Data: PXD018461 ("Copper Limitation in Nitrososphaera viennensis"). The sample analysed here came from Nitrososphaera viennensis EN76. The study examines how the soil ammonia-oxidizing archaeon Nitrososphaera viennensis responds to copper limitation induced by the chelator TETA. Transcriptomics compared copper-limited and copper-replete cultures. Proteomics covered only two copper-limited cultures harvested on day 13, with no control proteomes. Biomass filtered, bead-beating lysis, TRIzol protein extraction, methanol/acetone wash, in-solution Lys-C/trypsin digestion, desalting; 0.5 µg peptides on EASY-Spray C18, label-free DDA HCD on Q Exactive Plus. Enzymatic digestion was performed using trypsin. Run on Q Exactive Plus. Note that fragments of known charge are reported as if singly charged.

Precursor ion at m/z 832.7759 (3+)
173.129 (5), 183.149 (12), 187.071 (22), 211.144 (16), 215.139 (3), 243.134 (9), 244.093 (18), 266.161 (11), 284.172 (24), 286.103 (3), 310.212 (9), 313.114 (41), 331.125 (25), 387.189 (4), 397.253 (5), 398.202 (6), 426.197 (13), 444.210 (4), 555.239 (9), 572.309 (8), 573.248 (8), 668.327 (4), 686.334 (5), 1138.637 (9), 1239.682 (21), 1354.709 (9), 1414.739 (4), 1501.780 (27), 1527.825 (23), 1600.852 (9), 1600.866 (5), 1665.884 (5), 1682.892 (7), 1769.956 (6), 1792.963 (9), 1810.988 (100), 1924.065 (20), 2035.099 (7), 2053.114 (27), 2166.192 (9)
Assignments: 183.149 int. LP-CO, 187.071 b2, 211.144 int. LP, 215.139 int. IE-CO, 243.134 int. IE, 244.093 b3, 266.161 y2-H2O, 284.172 y2, 310.212 int. PIV, 313.114 b4-H2O, 331.125 b4, 387.189 int. GSIE, 397.253 y3, 426.197 b5-H2O, 444.210 b5, 555.239 b6-H2O, 572.309 int. PIVFD, 573.248 b6, 668.327 b7-H2O, 686.334 b7, 1138.637 y9, 1239.682 y10, 1354.709 y11, 1501.780 y12, 1600.852 y13, 1792.963 y15-H2O, 1810.988 y15, 1924.065 y16, 2035.099 y17-H2O, 2053.114 y17, 2166.192 y18
Candidate peptides:
#1 DAGSIELPIVFDTPYRPEVIHK | 99%
Mods: none
Calculated monoisotopic mass: 2495.3060 Da
Intensity explained: 89%
Backbone bonds with an ion: 13 of 21
Source protein: 50S ribosomal protein L4p (rpl4p, A0A060HNB3)
Location: 17-38
Protein's organism: Nitrososphaera viennensis
Observed mass: 2495.306 Da
Order not fixed by the main ion series: D1-A2, P8-I9, P14-V19, H21-K22